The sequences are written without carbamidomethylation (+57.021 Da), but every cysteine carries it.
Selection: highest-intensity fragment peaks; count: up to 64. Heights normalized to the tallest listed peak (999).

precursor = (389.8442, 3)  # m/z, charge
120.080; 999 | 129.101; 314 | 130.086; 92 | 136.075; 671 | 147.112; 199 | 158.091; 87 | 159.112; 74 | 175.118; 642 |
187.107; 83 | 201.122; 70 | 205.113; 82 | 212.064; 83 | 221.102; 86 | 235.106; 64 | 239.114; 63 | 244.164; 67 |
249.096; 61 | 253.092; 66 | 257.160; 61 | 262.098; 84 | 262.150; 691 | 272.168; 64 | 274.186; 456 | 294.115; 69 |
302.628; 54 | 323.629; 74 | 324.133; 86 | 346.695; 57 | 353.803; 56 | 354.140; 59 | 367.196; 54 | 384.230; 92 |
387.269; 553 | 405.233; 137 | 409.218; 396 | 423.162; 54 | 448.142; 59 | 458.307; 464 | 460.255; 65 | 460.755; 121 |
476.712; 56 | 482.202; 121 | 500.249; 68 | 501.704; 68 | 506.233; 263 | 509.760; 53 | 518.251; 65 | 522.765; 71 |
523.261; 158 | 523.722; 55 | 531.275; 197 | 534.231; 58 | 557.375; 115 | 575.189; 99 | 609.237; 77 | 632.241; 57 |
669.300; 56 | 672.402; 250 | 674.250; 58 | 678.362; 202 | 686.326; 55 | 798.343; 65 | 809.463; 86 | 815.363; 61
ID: NTHEYNFSR, 99%
Modified residues: none | Precursor error: +0.2 ppm | From protein: Exonuclease mut-7 (mut-7, P34607) | Location: 262-270 | Stretches of unproven order: N1-T2
Annotated peaks:
120.080; 999 (F immonium) | 129.101; 314 (?) | 130.086; 92 (?) | 136.075; 671 (Y immonium) | 147.112; 199 (?) | 158.091; 87 (y1-17) | 159.112; 74 (?) | 175.118; 642 (y1) |
187.107; 83 (?) | 201.122; 70 (?) | 205.113; 82 (y3^2+) | 212.064; 83 (?) | 221.102; 86 (int TH-18) | 235.106; 64 (int FS) | 239.114; 63 (int TH) | 244.164; 67 (?) |
249.096; 61 (?) | 253.092; 66 (?) | 257.160; 61 (?) | 262.098; 84 (?) | 262.150; 691 (y2) | 272.168; 64 (?) | 274.186; 456 (?) | 294.115; 69 (?) |
302.628; 54 (?) | 323.629; 74 (?) | 324.133; 86 (?) | 346.695; 57 (?) | 353.803; 56 (?) | 354.140; 59 (?) | 367.196; 54 (?) | 384.230; 92 (?) |
387.269; 553 (?) | 405.233; 137 (?) | 409.218; 396 (y3) | 423.162; 54 (?) | 448.142; 59 (?) | 458.307; 464 (?) | 460.255; 65 (?) | 460.755; 121 (?) |
476.712; 56 (y7^2+) | 482.202; 121 (b4) | 500.249; 68 (?) | 501.704; 68 (?) | 506.233; 263 (y4-17) | 509.760; 53 (?) | 518.251; 65 (?) | 522.765; 71 (?) |
523.261; 158 (y4) | 523.722; 55 (?) | 531.275; 197 (?) | 534.231; 58 (?) | 557.375; 115 (?) | 575.189; 99 (?) | 609.237; 77 (?) | 632.241; 57 (?) |
669.300; 56 (y5-17) | 672.402; 250 (?) | 674.250; 58 (?) | 678.362; 202 (?) | 686.326; 55 (y5) | 798.343; 65 (y6-17) | 809.463; 86 (?) | 815.363; 61 (y6)

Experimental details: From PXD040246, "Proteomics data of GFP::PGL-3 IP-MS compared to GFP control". Species sampled: Caenorhabditis elegans. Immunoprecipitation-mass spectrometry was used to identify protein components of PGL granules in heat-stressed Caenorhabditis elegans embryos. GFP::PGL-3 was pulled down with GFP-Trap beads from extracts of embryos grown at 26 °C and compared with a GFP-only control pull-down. Recorded for this sample: material: embryos; treatment: heat stress (26 °C); extract: GFP-Trap immunoprecipitation. Protease: trypsin. For these measurements the instrument was Orbitrap Exploris 480 and fragmentation was done by HCD.